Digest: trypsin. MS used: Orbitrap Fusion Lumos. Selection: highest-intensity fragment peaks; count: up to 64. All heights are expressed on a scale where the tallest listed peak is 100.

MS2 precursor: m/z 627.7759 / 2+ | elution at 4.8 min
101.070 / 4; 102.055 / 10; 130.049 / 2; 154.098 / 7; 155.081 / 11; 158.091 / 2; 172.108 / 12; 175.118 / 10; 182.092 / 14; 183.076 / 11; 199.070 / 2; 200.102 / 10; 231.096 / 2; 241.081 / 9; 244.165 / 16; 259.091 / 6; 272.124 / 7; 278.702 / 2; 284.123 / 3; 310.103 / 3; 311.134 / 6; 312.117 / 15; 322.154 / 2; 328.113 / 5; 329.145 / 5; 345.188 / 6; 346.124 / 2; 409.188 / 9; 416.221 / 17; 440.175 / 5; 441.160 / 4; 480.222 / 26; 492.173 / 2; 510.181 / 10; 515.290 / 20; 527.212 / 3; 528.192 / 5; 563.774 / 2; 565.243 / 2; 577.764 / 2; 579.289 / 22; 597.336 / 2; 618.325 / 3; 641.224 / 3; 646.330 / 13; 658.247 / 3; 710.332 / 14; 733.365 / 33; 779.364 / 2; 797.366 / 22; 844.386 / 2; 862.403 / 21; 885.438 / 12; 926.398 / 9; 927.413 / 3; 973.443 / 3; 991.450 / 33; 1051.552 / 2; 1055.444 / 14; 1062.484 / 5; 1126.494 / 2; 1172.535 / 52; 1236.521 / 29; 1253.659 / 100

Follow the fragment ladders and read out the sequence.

Given a precursor m/z of 627.7759 and a charge of 2+, the neutral mass equals 1253.537 Da.

y series, C-terminal end first, starting from the mass of water plus a proton (19.018):
y1 175.118: +156.100 = R
y2 322.154: +147.036 = M(+15.99)
y3 409.188: +87.034 = S
y4 480.222: +71.034 = A
y5 579.289: +99.067 = V
y6 710.332: +131.043 = M
y7 797.366: +87.034 = S
y8 926.398: +129.032 = E
y9 1055.444: +129.046 = E
y10 1126.494: +71.050 = A
Taking the last y ion from MH+ leaves 128.05 = Q

b series from the N-terminal end, starting value H+ (1.007):
b2 200.102: +199.095 = possibly A + Q
b3 329.145: +129.043 = E

The spectrum is assigned to QAEESMVASM[+15.9949]R, calculated mass 1253.538 Da.

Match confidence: 0.99
Fragment annotation:
* 175.118 = y1 +R
* 322.154 = y2 +M[+15.9949]
* 409.188 = y3 +S
* 480.222 = y4 +A
* 579.289 = y5 +V
* 710.332 = y6 +M
* 797.366 = y7 +S
* 926.398 = y8 +E
* 1055.444 = y9 +E
* 1126.494 = y10 +A
* 200.102 = b2 +QA
* 329.145 = b3 +E
* 158.091 = y1-NH3
* 345.188 = y3-CH4SO
* 416.221 = y4-CH4SO
* 515.290 = y5-CH4SO
* 646.330 = y6-CH4SO
* 733.365 = y7-CH4SO
* 779.364 = y7-H2O
* 862.403 = y8-CH4SO
* 991.450 = y9-CH4SO
* 1062.484 = y10-CH4SO
* 182.092 = b2-H2O
* 183.076 = b2-NH3
* 311.134 = b3-H2O
* 312.117 = b3-NH3
* 440.175 = b4-H2O
* 441.160 = b4-NH3
* 527.212 = b5-H2O
* 528.192 = b5-NH3
* 658.247 = b6-H2O
* 101.070 = a1
* 172.108 = a2
* 328.113 = int. EES-H2O
* 346.124 = int. EES
* 102.055 = immonium E